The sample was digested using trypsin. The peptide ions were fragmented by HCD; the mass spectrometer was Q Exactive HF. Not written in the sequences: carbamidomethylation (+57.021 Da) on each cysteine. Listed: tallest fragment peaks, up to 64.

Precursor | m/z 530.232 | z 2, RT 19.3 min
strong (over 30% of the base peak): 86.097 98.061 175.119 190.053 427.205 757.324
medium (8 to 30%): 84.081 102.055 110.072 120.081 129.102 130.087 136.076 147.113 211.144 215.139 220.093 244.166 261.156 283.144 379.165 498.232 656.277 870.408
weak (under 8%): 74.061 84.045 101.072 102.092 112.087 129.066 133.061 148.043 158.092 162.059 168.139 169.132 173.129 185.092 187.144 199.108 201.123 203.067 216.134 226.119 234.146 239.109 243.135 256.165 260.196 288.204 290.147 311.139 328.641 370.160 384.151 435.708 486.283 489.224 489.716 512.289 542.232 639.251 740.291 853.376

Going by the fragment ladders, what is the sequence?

The 2+ precursor ion, m/z 530.232, has neutral mass 1058.449 Da.

Starting from water plus a proton (19.018), the y series reads from the C-terminus:
y1 175.119: +156.101 = R
y2 290.147: +115.028 = D
y3 427.205: +137.058 = H
y4 542.232: +115.027 = D
y5 656.277: +114.045 = N
y6 757.324: +101.047 = T
y7 870.408: +113.084 = L/I
The last y ion falls 189.05 short of MH+, which corresponds to M(+15.99) with the terminal +42.01

The peptide (ac)-M(ox)ITNDHDR is the match, with a theoretical mass of 1058.445 Da. The mass differences alone cannot distinguish L from I.

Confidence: high
Annotated peaks: b1 = 190.053, imm. L/I = 86.097, y1 = 175.119, y6 = 757.324, y3 = 427.205, y7 = 870.408, y5 = 656.277, y6 2+ = 379.165, imm. H = 110.072, p-CH4SO 2+ = 498.232, internal IT = 215.139, a1 = 162.059, y2 = 290.147, internal IT-CO = 187.144, y4 = 542.232, y7 2+ = 435.708, imm. T = 74.061, y1-NH3 = 158.092, y6-NH3 = 740.291, y6-H2O 2+ = 370.160, y7-NH3 = 853.376, y5 2+ = 328.641, imm. R-NH3 = 112.087, y5-NH3 = 639.251